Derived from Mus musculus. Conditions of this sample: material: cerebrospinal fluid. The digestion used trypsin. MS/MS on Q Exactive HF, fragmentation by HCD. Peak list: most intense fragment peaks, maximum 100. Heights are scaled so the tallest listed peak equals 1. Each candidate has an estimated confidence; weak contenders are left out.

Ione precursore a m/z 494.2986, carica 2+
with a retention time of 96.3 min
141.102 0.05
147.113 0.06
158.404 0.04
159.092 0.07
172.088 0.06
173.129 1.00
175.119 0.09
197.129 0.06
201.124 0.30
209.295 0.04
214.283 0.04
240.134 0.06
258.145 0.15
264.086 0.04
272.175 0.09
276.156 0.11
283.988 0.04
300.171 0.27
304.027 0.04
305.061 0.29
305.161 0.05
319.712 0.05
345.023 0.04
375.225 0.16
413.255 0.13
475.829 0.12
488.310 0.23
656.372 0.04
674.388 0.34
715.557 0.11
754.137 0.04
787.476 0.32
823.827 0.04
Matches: {"SLLWLVEK": "very high"}
PTMs: none
Precursor error: +2.6 ppm
Protein's organism: Mus musculus
Neutral mass: 986.583 Da
Specificity: one end was not made by the enzyme
Stretches of unproven order: S1-L2
What each peak is: 173.129 is a(2); 674.388 is y(5); 787.476 is y(6); 201.124 is b(2); 300.171 is internal-LW; 488.310 is y(4); 375.225 is y(3); 258.145 is y(2)-H2O; 413.255 is internal-LLW; 276.156 is y(2); 272.175 is internal-LW-CO; 159.092 is immonium W; 147.113 is y(1); 656.372 is y(5)-H2O